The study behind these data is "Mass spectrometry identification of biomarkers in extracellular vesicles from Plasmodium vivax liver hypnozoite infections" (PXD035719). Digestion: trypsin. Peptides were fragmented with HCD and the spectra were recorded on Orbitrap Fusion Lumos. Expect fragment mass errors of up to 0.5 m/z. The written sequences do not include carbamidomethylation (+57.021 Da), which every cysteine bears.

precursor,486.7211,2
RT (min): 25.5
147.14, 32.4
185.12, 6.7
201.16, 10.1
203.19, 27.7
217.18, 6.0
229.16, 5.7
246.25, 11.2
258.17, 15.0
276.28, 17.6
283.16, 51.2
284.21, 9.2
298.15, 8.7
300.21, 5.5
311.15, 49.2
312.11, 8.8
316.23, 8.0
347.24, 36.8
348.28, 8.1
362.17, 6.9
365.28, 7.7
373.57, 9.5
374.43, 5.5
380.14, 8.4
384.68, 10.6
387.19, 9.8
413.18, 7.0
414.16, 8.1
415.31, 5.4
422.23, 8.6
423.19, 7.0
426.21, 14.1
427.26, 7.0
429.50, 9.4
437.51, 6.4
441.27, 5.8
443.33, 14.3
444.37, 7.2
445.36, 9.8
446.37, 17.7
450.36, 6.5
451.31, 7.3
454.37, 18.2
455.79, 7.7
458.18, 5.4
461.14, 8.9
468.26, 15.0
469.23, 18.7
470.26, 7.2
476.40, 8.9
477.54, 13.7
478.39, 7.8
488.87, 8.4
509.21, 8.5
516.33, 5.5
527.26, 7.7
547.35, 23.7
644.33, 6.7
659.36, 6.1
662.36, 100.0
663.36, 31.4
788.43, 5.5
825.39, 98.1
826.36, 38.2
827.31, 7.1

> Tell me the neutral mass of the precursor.
With 1.00728 as the proton mass, (m/z − 1.00728) × 2 = 971.428 Da.

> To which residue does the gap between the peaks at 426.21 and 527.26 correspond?
A residue mass of 101.05, that of threonine (T), matches the observed gap of 101.05.

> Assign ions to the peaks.
y1 +K	147.14
y2 +E	276.28
y3 +A	347.24
y4 +V	446.37
y5 +T	547.35
y6 +D	662.36
y7 +M[+31.9898]	825.39
y7(2+)	413.18
b2 +FM[+31.9898]	311.15
b3 +D	426.21
b4 +T	527.26
y2-H2O	258.17
y6-H2O	644.33
b4-H2O	509.21
a2	283.16
y6+i	663.36

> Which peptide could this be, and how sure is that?
FM[+31.9898]DTVAEK, 0.90

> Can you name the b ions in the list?
b2, b3 and b4.